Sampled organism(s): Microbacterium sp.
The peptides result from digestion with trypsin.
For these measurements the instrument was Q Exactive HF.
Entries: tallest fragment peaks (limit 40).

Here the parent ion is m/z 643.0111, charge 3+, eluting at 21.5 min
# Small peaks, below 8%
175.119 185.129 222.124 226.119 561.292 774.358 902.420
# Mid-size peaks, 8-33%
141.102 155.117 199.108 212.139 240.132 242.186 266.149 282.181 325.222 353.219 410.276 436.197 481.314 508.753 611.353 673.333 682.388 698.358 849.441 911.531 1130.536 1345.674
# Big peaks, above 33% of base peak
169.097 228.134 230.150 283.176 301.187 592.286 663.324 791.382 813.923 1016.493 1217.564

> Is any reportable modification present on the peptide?
Yes. Modification(s): carbamidomethylation on C16.

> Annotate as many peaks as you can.
141.10 (AP-CO internal) | 169.10 (AP internal) | 175.12 (y1) | 185.13 (AL internal) | 212.14 (b2-H2O) | 226.12 (PQ internal) | 228.13 (AGV internal) | 230.15 (b2) | 240.13 (APA internal) | 242.19 (LK internal) | 282.18 (PAL internal) | 283.18 (b3-H2O) | 301.19 (b3) | 353.22 (APAL internal) | 410.28 (PALK internal) | 436.20 (y3) | 508.75 (y9 2+) | 592.29 (y5) | 611.35 (PALKSN internal) | 663.32 (y6) | 673.33 (y12 2+) | 774.36 (y7-NH3) | 791.38 (y7) | 813.92 (y15 2+) | 849.44 (y16 2+) | 902.42 (y8-NH3) | 911.53 (b9) | 1016.49 (y9) | 1130.54 (y10) | 1217.56 (y11) | 1345.67 (y12)

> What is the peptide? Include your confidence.
#1 TKAPALKSNPQQAGVC(+57.02)TR [0.99]

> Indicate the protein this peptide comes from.
Small ribosomal subunit protein uS12 (rpsL, A0A147F007, Microbacterium testaceum), residues 19 to 36; the same sequence is also encoded elsewhere (other genes: 1).

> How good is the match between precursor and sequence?
Computed m/z 643.0108, giving +0.5 ppm error.

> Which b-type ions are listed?
b2, b3 and b9.